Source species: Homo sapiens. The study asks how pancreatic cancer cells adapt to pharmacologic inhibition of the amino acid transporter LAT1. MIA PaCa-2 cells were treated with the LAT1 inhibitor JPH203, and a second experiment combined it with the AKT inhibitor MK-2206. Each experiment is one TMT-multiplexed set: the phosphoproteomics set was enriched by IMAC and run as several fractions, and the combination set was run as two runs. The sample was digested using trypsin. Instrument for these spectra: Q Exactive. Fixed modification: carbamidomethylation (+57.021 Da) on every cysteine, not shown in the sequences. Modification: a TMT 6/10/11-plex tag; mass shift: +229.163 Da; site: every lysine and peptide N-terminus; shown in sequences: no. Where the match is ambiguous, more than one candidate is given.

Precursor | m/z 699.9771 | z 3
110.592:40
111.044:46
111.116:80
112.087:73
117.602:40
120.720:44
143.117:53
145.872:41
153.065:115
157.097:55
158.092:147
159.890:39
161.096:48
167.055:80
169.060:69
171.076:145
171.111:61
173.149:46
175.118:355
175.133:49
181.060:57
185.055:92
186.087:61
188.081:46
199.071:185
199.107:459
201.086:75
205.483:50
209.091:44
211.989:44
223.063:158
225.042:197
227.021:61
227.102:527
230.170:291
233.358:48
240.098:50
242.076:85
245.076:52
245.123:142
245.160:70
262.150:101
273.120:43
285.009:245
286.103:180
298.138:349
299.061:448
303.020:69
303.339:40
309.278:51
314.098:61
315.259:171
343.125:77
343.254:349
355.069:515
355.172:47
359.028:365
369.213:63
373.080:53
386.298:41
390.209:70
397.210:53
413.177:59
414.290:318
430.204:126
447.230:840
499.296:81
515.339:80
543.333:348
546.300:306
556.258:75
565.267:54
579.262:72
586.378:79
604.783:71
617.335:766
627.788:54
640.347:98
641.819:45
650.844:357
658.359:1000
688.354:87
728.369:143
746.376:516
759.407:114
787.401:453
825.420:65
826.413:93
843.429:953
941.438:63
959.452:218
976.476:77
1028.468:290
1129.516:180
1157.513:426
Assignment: LAEDEGDS(ph)EPEAVGQSR - firm, 99%
Molecular formula: C79[13C]4H134N22[15N]O38P | Calculated mass: 2096.9102 Da | Precursor mass error: -0.4 ppm | Bond coverage: 14 of 16 | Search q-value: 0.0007 | Protein match: Tyrosine-protein kinase BAZ1B (BAZ1B, Q9UIG0) | Protein positions: 1461-1477 | Protein's organism: Homo sapiens | Precursor neutral mass: 2096.909 Da | Order taken from the database: G6-D7, S8-E9
Fragment ions: imm. R-NH3 = 112.087, int AV-CO = 143.117, int VG = 157.097, y(1)-NH3 = 158.092, int AV = 171.111, y(1) = 175.118, int GQ = 186.087, int EP-CO = 199.107, int AE = 201.086, int EP-H2O = 209.091, int EP = 227.102, tag ion = 230.170, int ED = 245.076, y(2)-NH3 = 245.123, y(2) = 262.150, int GQS = 273.120, int PEA = 298.138, a(1) = 315.259, b(1) = 343.254, a(2) = 386.298, y(3) = 390.209, int PEAV = 397.210, b(2) = 414.290, y(4)-NH3 = 430.204, y(4) = 447.230, a(3) = 515.339, b(3) = 543.333, y(5) = 546.300, y(6) = 617.335, b(4)-H2O = 640.347, b(4) = 658.359, y(7)-H2O = 728.369, y(7) = 746.376, a(5) = 759.407, b(5) = 787.401, y(8)-H2O = 825.420, b(6)-H2O = 826.413, y(8) = 843.429, b(7)-H2O = 941.438, b(7) = 959.452, b(8)-H3PO4 = 1028.468, b(9)-H3PO4 = 1157.513